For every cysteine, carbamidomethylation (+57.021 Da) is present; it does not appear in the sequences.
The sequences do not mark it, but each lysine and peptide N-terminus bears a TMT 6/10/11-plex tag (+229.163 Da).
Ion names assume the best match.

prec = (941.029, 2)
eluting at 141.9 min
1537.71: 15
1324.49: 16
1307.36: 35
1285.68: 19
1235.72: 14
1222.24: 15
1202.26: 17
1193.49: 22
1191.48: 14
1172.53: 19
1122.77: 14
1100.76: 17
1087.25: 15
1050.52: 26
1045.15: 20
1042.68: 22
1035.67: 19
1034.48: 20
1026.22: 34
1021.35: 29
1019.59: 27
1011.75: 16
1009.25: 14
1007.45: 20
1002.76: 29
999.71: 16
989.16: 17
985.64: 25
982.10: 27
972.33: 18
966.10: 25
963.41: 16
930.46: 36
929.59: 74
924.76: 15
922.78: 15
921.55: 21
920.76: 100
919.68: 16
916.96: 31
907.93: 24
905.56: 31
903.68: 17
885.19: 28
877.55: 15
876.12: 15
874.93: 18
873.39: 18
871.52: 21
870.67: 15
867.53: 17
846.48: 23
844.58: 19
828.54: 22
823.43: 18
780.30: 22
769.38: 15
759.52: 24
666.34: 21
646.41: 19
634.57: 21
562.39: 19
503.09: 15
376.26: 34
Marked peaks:
m/z 376.26: y1
m/z 562.39: y2
m/z 823.43: y4
m/z 1122.77: y7
m/z 1235.72: y8
m/z 646.41: b4
m/z 759.52: b5
m/z 846.48: b6
m/z 1172.53: b9
m/z 828.54: b6-H2O
Proposed peptide: DATEISVLNFWK 90%
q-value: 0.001; Protein match: Rho GTPase-activating protein 21 (ARHGAP21, Q5T5U3); Taxon: Homo sapiens; Measured neutral mass: 1880.043 Da; Order not shown by the fragments: D1-E4, V7-L8

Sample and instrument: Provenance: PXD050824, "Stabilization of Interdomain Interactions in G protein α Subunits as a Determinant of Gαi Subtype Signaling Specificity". The biological material was derived from Homo sapiens. The protein sample was treated with trypsin for digestion. MS instrument: Orbitrap Fusion | fragmentation: CID. Fragment m/z values are accurate only to about 0.5.